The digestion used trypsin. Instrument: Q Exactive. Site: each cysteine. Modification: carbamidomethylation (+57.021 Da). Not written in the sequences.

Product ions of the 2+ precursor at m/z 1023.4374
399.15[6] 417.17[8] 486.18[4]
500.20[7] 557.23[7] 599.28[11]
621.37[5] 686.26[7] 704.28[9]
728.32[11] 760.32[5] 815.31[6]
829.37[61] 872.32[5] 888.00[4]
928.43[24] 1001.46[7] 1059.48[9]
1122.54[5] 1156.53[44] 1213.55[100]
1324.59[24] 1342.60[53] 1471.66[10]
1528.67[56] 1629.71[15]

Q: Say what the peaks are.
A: 599.28 [y5]; 728.32 [y6]; 829.37 [y7]; 928.43 [y8]; 1059.48 [y9]; 1156.53 [y10]; 1213.55 [y11]; 1342.60 [y12]; 1471.66 [y13]; 1528.67 [y14]; 1629.71 [y15]; 417.17 [b4]; 704.28 [b7]; 1324.59 [y12-H2O]; 399.15 [b4-H2O]; 500.20 [b5-H2O]; 557.23 [b6-H2O]; 686.26 [b7-H2O]; 815.31 [b8-H2O]

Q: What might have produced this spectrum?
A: AESETGEEGPMVTESDIQH
Confidence: 99%

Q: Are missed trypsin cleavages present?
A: Count: 0.